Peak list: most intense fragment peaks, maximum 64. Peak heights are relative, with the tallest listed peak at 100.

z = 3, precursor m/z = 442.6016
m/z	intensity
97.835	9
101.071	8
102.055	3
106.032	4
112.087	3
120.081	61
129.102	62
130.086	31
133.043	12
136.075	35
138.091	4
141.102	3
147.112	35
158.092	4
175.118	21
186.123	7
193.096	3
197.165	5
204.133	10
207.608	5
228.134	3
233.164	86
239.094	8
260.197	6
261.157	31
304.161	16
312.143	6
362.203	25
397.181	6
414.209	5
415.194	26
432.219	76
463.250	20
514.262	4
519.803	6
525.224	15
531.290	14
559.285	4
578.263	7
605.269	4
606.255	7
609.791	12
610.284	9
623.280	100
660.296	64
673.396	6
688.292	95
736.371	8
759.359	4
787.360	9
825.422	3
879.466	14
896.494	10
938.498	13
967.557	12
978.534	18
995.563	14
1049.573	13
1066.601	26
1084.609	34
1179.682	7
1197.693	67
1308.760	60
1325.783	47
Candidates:
- KLD[+57.0215]RPTQVALK, probability 0.65
- something unlisted, probability 0.35
Measured neutral mass: 1324.783 Da
Ion assignments:
147.112 → y1
260.197 → y2
1084.609 → y9
1197.693 → y10
896.494 → b7
995.563 → b8
1066.601 → b9
1179.682 → b10
129.102 → y1-H2O
130.086 → y1-NH3
879.466 → b7-NH3
978.534 → b8-NH3
1049.573 → b9-NH3
1325.783 → precursor
101.071 → imm Q
112.087 → imm R-NH3

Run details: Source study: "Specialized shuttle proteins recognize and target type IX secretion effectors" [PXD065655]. Sample organism: Flavobacterium johnsoniae. Sample conditions: strain: CJ1827 (streptomycin-resistant derivative of ATCC 17061); material: cell lysate; medium: Casitone Yeast Extract (CYE); extract: anti-GFP co-immunoprecipitation after DSSO cross-linking. Proteolytic enzyme: trypsin. The mass spectrometer was Q Exactive Plus. Fragment peaks have been charge-reduced to 1+ wherever their charge could be determined.